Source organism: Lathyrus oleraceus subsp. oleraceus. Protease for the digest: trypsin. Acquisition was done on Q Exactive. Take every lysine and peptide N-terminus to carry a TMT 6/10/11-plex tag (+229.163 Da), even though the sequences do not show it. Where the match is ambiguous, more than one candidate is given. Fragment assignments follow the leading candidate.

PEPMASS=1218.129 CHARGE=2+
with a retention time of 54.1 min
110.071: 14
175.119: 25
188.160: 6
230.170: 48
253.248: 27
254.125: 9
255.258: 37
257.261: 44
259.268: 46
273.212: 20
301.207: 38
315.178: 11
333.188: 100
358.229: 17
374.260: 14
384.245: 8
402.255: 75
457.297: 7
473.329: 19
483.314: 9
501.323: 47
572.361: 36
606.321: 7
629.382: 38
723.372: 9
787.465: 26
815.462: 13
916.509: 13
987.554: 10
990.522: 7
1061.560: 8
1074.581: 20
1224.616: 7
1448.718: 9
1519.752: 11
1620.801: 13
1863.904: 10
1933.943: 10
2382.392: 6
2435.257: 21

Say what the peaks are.
175.12  y1+
333.19  y3+
990.52  y9+
1061.56  y10+
1224.62  y11+
1448.72  y13+
1519.75  y14+
1620.80  y15+
1863.90  y17+
301.21  b1+
402.26  b2+
501.32  b3+
572.36  b4+
629.38  b5+
815.46  b6+
916.51  b7+
987.55  b8+
1074.58  b9+
606.32  b10++
723.37  b12++
315.18  y3-H2O+
384.25  b2-H2O+
483.31  b3-H2O+
273.21  a1+
374.26  a2+
473.33  a3+
787.47  a6+
2435.26  parent+
110.07  Imm-H
230.17  tag ion

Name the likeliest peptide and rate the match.
ATVAGWTASHYATQLTVDGTR [0.99]

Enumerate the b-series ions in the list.
b1, b2, b3, b4, b5, b6, b7, b8, b9, b10 and b12.

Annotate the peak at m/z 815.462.
At m/z 815.462 the ion is b6+, which denotes the first 6 residues (ATVAGW), charge 1+.